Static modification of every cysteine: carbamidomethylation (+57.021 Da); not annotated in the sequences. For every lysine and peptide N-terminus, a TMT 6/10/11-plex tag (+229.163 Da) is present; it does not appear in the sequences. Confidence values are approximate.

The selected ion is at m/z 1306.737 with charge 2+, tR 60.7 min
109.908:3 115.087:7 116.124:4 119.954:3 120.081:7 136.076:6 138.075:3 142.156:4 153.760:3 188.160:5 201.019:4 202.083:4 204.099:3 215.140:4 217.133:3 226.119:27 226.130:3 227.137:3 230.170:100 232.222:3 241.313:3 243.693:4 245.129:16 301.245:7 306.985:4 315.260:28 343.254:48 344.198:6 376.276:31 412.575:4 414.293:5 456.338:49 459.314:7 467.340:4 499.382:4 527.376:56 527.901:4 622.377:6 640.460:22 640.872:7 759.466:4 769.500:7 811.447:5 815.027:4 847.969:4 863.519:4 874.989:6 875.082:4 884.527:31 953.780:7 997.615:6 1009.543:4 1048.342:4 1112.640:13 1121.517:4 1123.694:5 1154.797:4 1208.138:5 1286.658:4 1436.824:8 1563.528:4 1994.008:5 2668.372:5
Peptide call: LLAIEDIDPTLVYIQYM[Oxidation]K
Confidence: high, 99%
PTMs: oxidation on M17
Elemental formula: C116[13C]8H200N22[15N]2O34S
Calculated monoisotopic mass: 2611.4589 Da
Bond coverage: 9 of 17
Protein: Cleavage stimulation factor subunit 3 (Cstf3, Q99LI7)
Protein positions: 366-383
Protein's organism: Mus musculus
Residues the ladder does not order: P9-M17
Peak labels: y1 376.276, b1 343.254, b2 456.338, b3 527.376, b4 640.460, b5 769.500, b6 884.527, b7 997.615, b8 1112.640, y2-CH4SO 459.314, y3-CH4SO 622.377, y5-CH4SO 863.519, a1 315.260, a3 499.382, internal TL 215.140, imm(Y) 136.076, intact tag 230.170

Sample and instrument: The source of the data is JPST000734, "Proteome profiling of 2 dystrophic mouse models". Sample source (organism): Mus musculus. Experimental condition: strain: C57BL/6 background; material: tibialis anterior muscle; health: mixed: healthy and Duchenne muscular dystrophy models; multiplexed genotypes: wild type, mdx, mdx52 (3 mice each); fraction: IEF fraction 15. The digest was prepared with trypsin. The instrument was Q Exactive, and the fragmentation method was HCD.